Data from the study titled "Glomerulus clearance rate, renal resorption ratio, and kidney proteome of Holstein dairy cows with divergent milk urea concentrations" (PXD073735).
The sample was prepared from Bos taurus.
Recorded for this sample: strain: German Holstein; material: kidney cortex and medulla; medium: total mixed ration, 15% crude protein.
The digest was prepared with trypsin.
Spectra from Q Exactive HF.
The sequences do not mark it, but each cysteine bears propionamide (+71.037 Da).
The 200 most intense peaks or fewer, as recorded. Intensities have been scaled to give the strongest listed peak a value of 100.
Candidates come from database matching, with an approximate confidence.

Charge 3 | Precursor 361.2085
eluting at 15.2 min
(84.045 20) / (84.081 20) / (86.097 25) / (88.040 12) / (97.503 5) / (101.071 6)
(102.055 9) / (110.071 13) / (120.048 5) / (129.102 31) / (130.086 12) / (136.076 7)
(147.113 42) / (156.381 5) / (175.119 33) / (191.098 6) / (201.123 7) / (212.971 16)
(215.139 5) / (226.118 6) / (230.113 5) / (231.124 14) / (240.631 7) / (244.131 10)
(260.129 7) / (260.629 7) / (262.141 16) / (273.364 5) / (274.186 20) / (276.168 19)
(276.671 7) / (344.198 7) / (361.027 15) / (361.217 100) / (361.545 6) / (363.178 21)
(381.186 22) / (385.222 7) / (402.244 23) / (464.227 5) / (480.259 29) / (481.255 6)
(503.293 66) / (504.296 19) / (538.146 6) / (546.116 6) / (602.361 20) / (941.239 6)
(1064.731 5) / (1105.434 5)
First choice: DKHVVTQVR
Posterior probability: 0.99
Other contenders: none
Modifications: none | Calculated mass: 1080.6040 Da | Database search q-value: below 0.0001 | Taxon: Bos taurus | Precursor neutral mass: 1080.604 Da
Assignments: y4 = 503.293; y1 = 175.119; b4 = 480.259; y3 = 402.244; b3 = 381.186; b3-H2O = 363.178; y2 = 274.186; immonium K-NH3 = 84.081; immonium Q-NH3 = 84.045; y5 = 602.361; y4 iso1 = 504.296; immonium H = 110.071; a1 = 88.040; b2 = 244.131; int(VT) = 201.123; y3-NH3 = 385.222; b4^2 = 240.631; b2-H2O = 226.118; b3^2 = 191.098; immonium Q = 101.071; int(TQ) = 230.113